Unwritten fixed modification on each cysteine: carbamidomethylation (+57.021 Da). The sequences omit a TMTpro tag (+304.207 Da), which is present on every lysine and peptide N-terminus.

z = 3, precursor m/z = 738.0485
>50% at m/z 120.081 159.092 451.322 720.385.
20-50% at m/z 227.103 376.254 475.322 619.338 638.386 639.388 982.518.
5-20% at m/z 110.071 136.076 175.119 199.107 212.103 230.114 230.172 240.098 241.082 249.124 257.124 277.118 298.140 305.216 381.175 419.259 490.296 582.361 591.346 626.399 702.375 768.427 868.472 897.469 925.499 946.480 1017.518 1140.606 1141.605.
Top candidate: AVYTEGGWFEEGMK
ID confidence: secure, 99%
Matched intensity: 60%
From protein: Lethal(3)malignant brain tumor-like protein 2 (L3MBTL2, Q969R5)
Protein's organism: Homo sapiens
Measured neutral mass: 2211.124 Da
Residues whose order the peaks leave open: T4-E5, W8-F9
Peaks accounted for: y1 at 451.322, y2 at 582.361, y3 at 639.388, y4 at 768.427, y5 at 897.469, b1 at 376.254, b2 at 475.322, b3 at 638.386, b5 at 868.472, b6 at 925.499, b7 at 982.518, FE-CO internal at 249.124, FE internal at 277.118, imm F at 120.081, imm Y at 136.076, imm W at 159.092, cleaved tag at 305.216

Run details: Sample: Homo sapiens. Experimental condition: material: cells. enzyme=trypsin. MS2 fragmentation method: HCD.